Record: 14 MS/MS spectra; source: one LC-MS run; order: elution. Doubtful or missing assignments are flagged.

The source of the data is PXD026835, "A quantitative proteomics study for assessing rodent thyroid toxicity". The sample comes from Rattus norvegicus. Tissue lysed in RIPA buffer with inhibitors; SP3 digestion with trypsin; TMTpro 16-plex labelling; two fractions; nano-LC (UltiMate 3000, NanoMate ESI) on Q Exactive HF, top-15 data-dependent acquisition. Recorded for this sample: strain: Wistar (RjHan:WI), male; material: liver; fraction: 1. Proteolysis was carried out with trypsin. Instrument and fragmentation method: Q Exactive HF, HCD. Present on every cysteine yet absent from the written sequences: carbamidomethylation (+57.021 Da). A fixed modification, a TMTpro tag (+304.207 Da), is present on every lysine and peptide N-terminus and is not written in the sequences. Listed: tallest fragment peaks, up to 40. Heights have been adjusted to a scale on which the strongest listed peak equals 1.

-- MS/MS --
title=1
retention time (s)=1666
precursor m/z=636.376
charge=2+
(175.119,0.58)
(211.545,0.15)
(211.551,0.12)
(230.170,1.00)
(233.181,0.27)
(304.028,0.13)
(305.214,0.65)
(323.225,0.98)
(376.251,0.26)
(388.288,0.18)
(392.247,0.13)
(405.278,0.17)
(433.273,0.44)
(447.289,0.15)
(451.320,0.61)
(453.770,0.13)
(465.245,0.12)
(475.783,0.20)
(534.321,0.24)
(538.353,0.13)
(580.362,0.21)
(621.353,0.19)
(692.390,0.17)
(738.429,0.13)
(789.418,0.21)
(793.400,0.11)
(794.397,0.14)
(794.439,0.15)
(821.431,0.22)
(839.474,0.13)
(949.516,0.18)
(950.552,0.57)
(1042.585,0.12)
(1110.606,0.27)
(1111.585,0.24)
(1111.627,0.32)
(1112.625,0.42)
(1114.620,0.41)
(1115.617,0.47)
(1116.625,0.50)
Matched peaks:
tag ion 305.214
y1 451.320
b1 376.251
b3 534.321
b6 821.431
b2 447.289
y4 738.429
y2 538.353
Shortlist:
#1 AASAQ(deam)SK (likely)

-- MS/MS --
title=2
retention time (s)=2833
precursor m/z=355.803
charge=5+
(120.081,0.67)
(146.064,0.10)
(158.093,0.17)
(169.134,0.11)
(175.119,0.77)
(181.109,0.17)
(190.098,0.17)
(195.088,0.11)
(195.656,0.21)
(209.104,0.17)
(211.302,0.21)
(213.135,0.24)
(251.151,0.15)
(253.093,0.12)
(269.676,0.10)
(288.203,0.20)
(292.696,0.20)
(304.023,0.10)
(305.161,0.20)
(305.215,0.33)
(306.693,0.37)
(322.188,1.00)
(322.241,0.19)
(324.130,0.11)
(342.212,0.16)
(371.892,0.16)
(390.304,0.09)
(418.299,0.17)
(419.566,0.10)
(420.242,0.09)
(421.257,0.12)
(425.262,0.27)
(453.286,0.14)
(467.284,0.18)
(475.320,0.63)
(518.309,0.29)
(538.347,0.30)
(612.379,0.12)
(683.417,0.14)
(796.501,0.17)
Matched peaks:
y2 322.188
y1 175.119
immonium F 120.081
b2 475.320
b3^2 306.693
tag ion 305.215
y4 518.309
y2-NH3 305.161
b6^2 467.284
b1 418.299
b5 796.501
internal HA 209.104
internal HA-CO 181.109
y1-NH3 158.093
b4^2 342.212
internal LH 251.151
b4 683.417
y3 421.257
internal HD 253.093
b3 612.379
internal GH 195.088
internal AHD 324.130
b9^3 419.566
a1 390.304
Shortlist:
#1 IGHALHAHDPVFR picked at isotope +1 (confident)
Share of listed intensity explained: 70%

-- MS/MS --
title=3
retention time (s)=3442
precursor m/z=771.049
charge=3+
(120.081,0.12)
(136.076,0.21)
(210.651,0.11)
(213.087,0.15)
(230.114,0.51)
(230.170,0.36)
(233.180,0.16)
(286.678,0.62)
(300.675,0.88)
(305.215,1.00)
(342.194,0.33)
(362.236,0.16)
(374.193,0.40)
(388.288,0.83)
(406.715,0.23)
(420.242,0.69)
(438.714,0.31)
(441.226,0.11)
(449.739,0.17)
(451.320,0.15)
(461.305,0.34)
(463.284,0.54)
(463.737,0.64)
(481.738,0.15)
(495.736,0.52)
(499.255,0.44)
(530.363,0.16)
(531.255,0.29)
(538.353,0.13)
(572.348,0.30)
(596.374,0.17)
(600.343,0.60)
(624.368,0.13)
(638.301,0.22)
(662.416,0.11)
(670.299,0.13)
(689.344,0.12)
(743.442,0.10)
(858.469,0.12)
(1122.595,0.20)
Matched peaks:
tag ion 305.215
b3^2 300.675
b3 600.343
b2 463.284
b6^2 495.736
y2 230.114
b4^2 374.193
b5^2 438.714
a3 572.348
b7^2 531.255
immonium Y 136.076
internal YK 596.374
internal KP 530.363
b1 362.236
y2-NH3 213.087
b9^2 670.299
immonium F 120.081
internal DFYK 858.469
y3 662.416
internal FYK 743.442
Shortlist:
#1 GTHM(ox)ENAYDFYKPN (confident)
Share of listed intensity explained: 52%; Cleavage: one end was not made by the enzyme

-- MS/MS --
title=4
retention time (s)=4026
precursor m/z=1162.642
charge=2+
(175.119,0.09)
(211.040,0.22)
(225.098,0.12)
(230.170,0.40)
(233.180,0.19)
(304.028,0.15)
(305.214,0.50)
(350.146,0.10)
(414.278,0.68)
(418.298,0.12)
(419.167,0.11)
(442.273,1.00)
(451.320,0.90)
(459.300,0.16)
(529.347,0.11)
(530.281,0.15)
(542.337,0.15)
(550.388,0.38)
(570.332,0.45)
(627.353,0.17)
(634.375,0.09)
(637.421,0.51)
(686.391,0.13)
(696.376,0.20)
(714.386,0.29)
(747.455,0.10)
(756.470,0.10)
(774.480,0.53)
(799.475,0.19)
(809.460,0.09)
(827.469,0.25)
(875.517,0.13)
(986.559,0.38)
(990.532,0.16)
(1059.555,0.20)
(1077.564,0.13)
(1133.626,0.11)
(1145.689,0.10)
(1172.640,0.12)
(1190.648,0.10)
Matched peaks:
b1 442.273
y1 451.320
a1 414.278
y4 774.480
y3 637.421
tag ion 305.214
b2 570.332
y2 550.388
y6 986.559
b4 714.386
b5 827.469
b7-H2O 1059.555
b4-H2O 696.376
a5 799.475
b3 627.353
b6 990.532
b7-H2O^2 530.281
a2 542.337
a4 686.391
b7 1077.564
internal HS 225.098
b8-H2O 1172.640
y7 1133.626
b8 1190.648
y4-H2O 756.470
internal PDH 350.146
b5-H2O 809.460
Shortlist:
#1 HQGSLYSLFPDHSVK picked at isotope +1 (confident)
Share of listed intensity explained: 80%

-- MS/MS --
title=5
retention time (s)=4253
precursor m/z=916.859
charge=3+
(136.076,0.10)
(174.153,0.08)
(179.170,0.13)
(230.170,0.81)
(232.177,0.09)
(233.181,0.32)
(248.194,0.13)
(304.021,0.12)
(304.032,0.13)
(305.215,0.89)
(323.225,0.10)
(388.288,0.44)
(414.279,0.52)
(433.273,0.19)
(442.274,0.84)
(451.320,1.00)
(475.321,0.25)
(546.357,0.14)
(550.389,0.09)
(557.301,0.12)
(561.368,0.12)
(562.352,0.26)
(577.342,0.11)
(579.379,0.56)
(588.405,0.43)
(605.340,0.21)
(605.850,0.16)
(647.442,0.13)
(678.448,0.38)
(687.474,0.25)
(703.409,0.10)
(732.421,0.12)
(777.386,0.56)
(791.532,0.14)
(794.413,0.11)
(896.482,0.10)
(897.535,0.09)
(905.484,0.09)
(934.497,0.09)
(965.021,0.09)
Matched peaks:
y1 451.320
tag ion 305.215
b1 442.274
y2 579.379
b4 777.386
a1 414.279
y3 678.448
y2-NH3 562.352
b2 605.340
y4 791.532
y2-H2O 561.368
immonium Y 136.076
b7^2 703.409
Shortlist:
#1 HYGDKPVGMGGTFLVQK picked at isotope +2 (confident)
Share of listed intensity explained: 54%

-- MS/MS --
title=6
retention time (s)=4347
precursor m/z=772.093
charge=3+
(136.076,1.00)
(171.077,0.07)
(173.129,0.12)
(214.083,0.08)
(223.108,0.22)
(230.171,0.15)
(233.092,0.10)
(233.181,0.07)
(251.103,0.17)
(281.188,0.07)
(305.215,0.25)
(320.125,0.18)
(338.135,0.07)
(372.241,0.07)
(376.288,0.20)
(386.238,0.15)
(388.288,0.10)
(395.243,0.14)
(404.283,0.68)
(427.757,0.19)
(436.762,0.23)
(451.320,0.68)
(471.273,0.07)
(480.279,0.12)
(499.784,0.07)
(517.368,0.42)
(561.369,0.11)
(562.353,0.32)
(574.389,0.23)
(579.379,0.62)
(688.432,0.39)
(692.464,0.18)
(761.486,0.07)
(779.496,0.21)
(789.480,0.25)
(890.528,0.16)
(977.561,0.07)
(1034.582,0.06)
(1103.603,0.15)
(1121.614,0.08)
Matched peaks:
immonium Y 136.076
y1 451.320
b1 404.283
y2 579.379
b2 517.368
b4 688.432
y2-NH3 562.353
b5 789.480
tag ion 305.215
b3 574.389
internal SY-CO 223.108
y4 779.496
a1 376.288
y3 692.464
internal SYS-H2O 320.125
internal SY 251.103
b6 890.528
b9-H2O 1103.603
y2-H2O 561.369
internal SY-H2O 233.092
b9 1121.614
b7 977.561
internal SYS 338.135
y4-H2O 761.486
b8 1034.582
Shortlist:
#1 VIGNTTSGSYSYSIQK picked at isotope +1 (confident)
Share of listed intensity explained: 80%

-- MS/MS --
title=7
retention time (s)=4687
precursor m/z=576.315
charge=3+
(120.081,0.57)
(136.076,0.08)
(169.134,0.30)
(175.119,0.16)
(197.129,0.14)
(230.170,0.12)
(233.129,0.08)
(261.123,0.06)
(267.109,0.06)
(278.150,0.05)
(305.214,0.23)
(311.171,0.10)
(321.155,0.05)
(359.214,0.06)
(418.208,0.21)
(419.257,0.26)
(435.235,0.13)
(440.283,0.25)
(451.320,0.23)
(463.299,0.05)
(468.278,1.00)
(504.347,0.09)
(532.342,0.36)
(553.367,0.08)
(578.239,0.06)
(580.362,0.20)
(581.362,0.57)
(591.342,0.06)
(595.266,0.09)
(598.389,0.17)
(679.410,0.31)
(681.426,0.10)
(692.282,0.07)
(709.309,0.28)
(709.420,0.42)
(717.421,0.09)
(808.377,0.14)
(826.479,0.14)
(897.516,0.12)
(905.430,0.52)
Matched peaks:
b1 468.278
b2 581.362
y7 905.430
b3 709.420
internal PV-CO 169.134
y5 709.309
a1 440.283
tag ion 305.214
y3-NH3 418.208
y1 175.119
y6 808.377
internal PV 197.129
y3 435.235
internal PVN 311.171
a3 681.426
y4 595.266
immonium Y 136.076
a2 553.367
internal PY-CO 233.129
y5-NH3 692.282
internal PY 261.123
y4-NH3 578.239
y2-NH3 321.155
Shortlist:
#1 YLQIPVNCPYR (confident)
Share of listed intensity explained: 63%; Cleavage: one end was not made by the enzyme

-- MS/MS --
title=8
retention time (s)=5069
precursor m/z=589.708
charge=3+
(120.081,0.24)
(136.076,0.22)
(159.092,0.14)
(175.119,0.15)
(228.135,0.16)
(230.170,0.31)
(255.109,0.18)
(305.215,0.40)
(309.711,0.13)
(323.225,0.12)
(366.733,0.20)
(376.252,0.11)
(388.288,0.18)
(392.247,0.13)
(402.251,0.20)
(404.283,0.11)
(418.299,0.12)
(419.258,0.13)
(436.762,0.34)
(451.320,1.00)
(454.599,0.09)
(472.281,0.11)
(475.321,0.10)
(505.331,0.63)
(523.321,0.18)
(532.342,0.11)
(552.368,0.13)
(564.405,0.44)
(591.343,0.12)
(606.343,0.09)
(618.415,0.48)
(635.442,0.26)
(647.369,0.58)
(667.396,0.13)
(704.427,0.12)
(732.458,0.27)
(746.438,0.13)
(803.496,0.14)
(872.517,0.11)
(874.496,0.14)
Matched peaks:
y1 451.320
b2 505.331
b3 618.415
y2 564.405
tag ion 305.215
b4 732.458
y3 635.442
internal LN 228.135
b5 803.496
b1 392.247
y3-NH3^2 309.711
b6-H2O 872.517
Shortlist:
#1 SILNASAAVALK picked at isotope +1 (confident)
Share of listed intensity explained: 46%

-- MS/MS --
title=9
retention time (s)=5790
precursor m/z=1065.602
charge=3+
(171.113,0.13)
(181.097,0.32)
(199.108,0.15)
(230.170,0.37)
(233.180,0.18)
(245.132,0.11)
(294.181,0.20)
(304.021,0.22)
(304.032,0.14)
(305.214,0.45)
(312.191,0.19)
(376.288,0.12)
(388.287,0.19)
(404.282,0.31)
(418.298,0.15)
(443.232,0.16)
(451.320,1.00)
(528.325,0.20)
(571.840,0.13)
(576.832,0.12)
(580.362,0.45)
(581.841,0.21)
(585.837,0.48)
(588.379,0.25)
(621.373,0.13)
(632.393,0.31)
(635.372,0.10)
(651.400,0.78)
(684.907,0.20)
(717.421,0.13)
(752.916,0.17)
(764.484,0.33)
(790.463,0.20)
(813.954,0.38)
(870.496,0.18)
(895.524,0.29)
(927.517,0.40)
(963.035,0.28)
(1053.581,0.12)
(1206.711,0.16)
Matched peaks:
y1 451.320
y3 651.400
tag ion 305.214
y2 580.362
y4 764.484
b1 404.282
b3 632.393
y5 895.524
b5 790.463
internal PTI-H2O 294.181
internal PTI 312.191
y8 1206.711
internal PTIM 443.232
a1 376.288
Shortlist:
#1 VIDASIM(ox)PSVVSGNLNAPTIMIAEK (probable)
Share of listed intensity explained: 48%

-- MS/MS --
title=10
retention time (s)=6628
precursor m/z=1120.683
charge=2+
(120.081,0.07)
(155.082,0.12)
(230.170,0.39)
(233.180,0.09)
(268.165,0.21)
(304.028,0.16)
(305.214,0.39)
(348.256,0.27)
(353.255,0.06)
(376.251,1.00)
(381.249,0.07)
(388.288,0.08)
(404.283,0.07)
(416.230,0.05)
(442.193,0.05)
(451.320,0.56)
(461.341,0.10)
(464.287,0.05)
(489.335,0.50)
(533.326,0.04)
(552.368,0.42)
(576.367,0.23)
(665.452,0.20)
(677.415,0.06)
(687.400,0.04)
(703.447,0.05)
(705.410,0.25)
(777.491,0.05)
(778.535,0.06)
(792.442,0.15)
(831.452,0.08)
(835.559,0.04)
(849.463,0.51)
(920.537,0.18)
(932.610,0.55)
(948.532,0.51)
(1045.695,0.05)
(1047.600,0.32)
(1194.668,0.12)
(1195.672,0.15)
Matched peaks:
b1 376.251
y1 451.320
y6 932.610
b7 948.532
b6 849.463
b2 489.335
y2 552.368
tag ion 305.214
b8 1047.600
a1 348.256
b4 705.410
b3 576.367
internal LPG 268.165
y3 665.452
a7 920.537
b5 792.442
b9 isotope 1195.672
internal PG 155.082
b9 1194.668
a2 461.341
b6-H2O 831.452
internal LPGL 381.249
immonium F 120.081
a4 677.415
y4 778.535
y7 1045.695
y5 835.559
b4-H2O 687.400
Shortlist:
#1 AISESGVVFLPGLLTK picked at isotope +1 (confident)
Share of listed intensity explained: 86%

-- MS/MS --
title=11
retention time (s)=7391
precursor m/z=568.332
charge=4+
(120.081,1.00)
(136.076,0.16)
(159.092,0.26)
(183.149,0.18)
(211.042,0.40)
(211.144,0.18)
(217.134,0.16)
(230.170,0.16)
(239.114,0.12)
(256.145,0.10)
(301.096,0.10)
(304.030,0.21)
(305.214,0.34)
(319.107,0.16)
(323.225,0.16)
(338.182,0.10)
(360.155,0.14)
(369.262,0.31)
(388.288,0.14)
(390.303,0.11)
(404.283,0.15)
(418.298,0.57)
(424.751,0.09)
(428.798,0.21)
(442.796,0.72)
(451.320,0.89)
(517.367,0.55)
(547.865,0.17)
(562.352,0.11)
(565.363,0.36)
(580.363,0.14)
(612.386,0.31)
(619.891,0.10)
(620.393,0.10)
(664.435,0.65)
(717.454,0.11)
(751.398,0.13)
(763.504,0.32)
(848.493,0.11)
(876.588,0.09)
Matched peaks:
immonium F 120.081
y1 451.320
b3 664.435
b1 418.298
b2 517.367
y2 565.363
tag ion 305.214
b4 763.504
immonium W 159.092
internal CSA 319.107
y4 848.493
a1 390.303
internal CSA-H2O 301.096
y4^2 424.751
b5 876.588
Shortlist:
#1 IVFVLCSALNPWNK picked at isotope +1 (confident)
Share of listed intensity explained: 54%

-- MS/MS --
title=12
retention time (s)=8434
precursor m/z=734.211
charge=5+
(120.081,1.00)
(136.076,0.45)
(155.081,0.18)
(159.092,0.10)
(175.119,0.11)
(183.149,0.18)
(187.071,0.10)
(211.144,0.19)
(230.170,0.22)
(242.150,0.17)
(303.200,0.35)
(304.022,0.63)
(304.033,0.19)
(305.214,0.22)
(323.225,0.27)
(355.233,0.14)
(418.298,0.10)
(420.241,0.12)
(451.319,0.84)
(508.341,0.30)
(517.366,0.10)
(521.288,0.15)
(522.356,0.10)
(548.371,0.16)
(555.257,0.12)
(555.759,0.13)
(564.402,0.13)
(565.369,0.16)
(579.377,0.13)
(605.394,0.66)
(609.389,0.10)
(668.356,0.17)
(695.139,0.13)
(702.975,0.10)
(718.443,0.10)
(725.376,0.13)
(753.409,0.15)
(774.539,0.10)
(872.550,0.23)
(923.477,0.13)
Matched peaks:
immonium F 120.081
y1 451.319
y3 605.394
y3^2 303.200
y2 508.341
y6 872.550
tag ion 305.214
internal IP 211.144
internal IP-CO 183.149
internal PG 155.081
b3 668.356
internal LQ 242.150
internal PILLQ 565.369
b2 521.288
internal LLQ 355.233
b4 725.376
internal GE 187.071
Shortlist:
#1 ESFGEDTGFMAEVLNAIPILLQIPGLPGK picked at isotope +2 (probable)
Share of listed intensity explained: 57%

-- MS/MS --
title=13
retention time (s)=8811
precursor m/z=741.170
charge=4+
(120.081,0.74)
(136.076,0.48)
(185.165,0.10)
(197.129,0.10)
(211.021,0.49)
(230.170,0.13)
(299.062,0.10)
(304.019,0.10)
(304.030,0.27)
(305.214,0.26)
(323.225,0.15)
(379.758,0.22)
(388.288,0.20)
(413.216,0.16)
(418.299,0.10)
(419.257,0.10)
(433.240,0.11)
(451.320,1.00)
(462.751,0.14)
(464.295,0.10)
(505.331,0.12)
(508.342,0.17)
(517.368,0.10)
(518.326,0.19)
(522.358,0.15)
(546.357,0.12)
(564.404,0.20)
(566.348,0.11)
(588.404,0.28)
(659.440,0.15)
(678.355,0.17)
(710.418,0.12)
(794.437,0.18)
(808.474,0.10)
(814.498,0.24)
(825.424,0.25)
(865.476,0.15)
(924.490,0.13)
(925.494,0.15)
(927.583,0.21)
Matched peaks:
y1 451.320
immonium F 120.081
tag ion 305.214
b2 518.326
b4 794.437
y2 508.342
b5 865.476
b1 419.257
Shortlist:
#1 NVFEALSELIILTASHCLHGK picked at isotope +1 (probable)
Share of listed intensity explained: 33%

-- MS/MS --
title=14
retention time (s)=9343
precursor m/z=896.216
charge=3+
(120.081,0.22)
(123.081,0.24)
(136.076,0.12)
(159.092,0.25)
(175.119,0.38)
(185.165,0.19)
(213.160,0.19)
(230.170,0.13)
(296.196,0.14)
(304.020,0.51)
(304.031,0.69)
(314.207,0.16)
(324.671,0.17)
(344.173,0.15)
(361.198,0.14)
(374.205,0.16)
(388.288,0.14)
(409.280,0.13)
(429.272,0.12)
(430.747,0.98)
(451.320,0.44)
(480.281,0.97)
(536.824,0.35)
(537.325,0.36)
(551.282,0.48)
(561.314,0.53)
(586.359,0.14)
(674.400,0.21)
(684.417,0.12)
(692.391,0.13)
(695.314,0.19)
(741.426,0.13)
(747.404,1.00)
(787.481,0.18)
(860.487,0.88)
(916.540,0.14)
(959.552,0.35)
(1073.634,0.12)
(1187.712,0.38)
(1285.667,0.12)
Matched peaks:
b4 747.404
b5 860.487
y4 561.314
b2 551.282
y10 1187.712
y1 175.119
b6 959.552
immonium W 159.092
y5 674.400
y6 787.481
internal VLT 314.207
y2-NH3 344.173
y2 361.198
internal VLT-H2O 296.196
internal PVLV 409.280
Shortlist:
#1 MDPVLVLVLTLSSLLLLSLWR picked at isotope +1 (confident)
Share of listed intensity explained: 43%